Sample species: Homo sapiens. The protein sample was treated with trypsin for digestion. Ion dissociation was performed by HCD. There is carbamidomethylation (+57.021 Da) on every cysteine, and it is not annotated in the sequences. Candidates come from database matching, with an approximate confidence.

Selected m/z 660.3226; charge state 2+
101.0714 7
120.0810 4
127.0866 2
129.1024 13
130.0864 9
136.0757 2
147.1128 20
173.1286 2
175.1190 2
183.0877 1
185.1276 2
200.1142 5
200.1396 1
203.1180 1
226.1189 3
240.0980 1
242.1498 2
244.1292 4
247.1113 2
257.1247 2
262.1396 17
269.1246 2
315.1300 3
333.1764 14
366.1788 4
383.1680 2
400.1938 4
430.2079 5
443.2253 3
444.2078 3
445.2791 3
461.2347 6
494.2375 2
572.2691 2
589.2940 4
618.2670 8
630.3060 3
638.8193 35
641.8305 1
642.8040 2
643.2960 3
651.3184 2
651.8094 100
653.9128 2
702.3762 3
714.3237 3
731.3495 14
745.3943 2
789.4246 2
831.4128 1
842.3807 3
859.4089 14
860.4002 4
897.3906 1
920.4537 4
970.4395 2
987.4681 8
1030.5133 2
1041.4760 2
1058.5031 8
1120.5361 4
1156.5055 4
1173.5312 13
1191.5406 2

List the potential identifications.
(+43.01)-RAESMLQQADK 0.99

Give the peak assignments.
651.8094 [parent-NH3 2+] | 147.1128 [y1] | 262.1396 [y2] | 859.4089 [b7] | 333.1764 [y3] | 731.3495 [b6] | 1173.5312 [b10] | 129.1024 [y1-H2O] | 130.0864 [y1-NH3] | 618.2670 [b5] | 1058.5031 [b9] | 987.4681 [b8] | 101.0714 [Q immonium] | 461.2347 [y4] | 200.1142 [b1] | 430.2079 [b7 2+] | 920.4537 [y8] | 589.2940 [y5] | 366.1788 [b6 2+] | 400.1938 [b3] | 1120.5361 [y10] | 1156.5055 [b10-NH3] | 244.1292 [y2-H2O] | 444.2078 [y4-NH3] | 315.1300 [int QAD] | 842.3807 [b7-NH3] | 702.3762 [y6] | 443.2253 [y4-H2O] | 714.3237 [b6-NH3] | 651.3184 [parent-H2O 2+] | 1041.4760 [b9-NH3] | 1030.5133 [a9] | 970.4395 [b8-NH3] | 257.1247 [int QQ] | 242.1498 [int LQ] | 572.2691 [y5-NH3] | 494.2375 [b8 2+] | 383.1680 [b3-NH3] | 831.4128 [a7]

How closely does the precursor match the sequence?
The calculated m/z comes out at 660.3223, for an error of +0.5 ppm.

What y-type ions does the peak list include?
y1, y2, y3, y4, y5, y6, y8 and y10.

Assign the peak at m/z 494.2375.
Peak at m/z 494.2375, assigned b8 2+: the first 8 residues (RAESMLQQ), charge 2+.